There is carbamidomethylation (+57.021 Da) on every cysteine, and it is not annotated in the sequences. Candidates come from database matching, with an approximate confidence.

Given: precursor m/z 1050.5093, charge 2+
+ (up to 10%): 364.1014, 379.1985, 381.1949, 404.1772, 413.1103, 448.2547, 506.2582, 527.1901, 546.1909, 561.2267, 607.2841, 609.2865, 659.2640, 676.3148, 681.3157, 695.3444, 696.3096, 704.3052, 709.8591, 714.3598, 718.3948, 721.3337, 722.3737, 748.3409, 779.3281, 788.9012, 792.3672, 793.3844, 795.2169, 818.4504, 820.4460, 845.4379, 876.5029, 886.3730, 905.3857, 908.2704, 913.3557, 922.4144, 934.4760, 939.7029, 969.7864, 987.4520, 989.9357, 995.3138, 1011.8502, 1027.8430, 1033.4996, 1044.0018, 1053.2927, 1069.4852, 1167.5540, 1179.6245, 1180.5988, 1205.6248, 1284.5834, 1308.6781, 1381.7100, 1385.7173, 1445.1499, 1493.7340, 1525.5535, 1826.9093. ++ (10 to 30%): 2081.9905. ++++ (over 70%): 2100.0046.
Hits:
  LCYGLNAEFVDPTQITMK - 90%
PTMs: only the fixed ones
Elemental formula: C93H146N22O29S2
Monoisotopic mass: 2099.0067 Da
Explained intensity: 12%
Cleavages seen: 8 of 17
Measured neutral mass: 2099.004 Da
Order not shown by the fragments: L1-C2, Y3-L5, F9-V10, P12-I15, T16-K18
Fragment ions:
y(3) 379.1985
y(7) 818.4504
y(10) 1179.6245
y(13) 1493.7340
y(16) 1826.9093
b(5) 607.2841
b(6) 721.3337
b(7) 792.3672
b(10) 1167.5540
b(6)-NH3 704.3052

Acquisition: Digestion was done with trypsin. Measurements were performed with timsTOF Pro as the instrument.